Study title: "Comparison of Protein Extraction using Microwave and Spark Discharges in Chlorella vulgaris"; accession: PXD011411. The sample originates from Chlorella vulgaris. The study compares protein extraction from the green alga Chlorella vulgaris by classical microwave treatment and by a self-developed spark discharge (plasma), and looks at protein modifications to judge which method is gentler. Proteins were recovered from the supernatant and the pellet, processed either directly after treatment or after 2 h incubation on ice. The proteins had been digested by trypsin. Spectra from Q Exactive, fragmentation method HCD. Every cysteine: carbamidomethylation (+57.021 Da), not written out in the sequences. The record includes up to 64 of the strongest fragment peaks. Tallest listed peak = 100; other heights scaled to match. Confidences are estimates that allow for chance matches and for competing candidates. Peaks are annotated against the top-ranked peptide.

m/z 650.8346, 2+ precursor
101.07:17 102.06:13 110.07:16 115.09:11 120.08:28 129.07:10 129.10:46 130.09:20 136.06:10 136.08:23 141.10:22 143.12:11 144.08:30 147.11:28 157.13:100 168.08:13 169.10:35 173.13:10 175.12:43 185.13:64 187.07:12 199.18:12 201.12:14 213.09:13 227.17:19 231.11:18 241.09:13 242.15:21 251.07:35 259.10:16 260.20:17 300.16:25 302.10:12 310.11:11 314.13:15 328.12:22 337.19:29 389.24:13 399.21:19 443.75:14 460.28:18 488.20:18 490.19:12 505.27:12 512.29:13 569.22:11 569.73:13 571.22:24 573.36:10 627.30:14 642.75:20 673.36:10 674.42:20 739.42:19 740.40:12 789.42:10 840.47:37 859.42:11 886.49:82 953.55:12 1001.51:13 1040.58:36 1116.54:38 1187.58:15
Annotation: 147.11 (y1+ +K) | 260.20 (y2+ +L) | 389.24 (y3+ +E) | 460.28 (y4+ +A) | 573.36 (y5+ +L) | 674.42 (y6+ +T) | 886.49 (y8+ +PD) | 443.75 (y8++) | 1001.51 (y9+ +D) | 1116.54 (y10+ +D) | 1187.58 (y11+ +A) | 185.13 (b2+ +LA) | 300.16 (b3+ +D) | 129.10 (y1-H2O+) | 130.09 (y1-NH3+) | 157.13 (a2+) | 302.10 (internal ADD) | 314.13 (internal PDT) | 627.30 (internal PDTLAE) | 102.06 (immonium E)
Best match: LADDPDTLAELK (prob. 0.99)
Elemental formula: C56H93N13O22
Mass error: -0.9 ppm
Explained intensity: 42%
Bond coverage: 10 of 11
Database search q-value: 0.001
Order taken from the database: P5-D6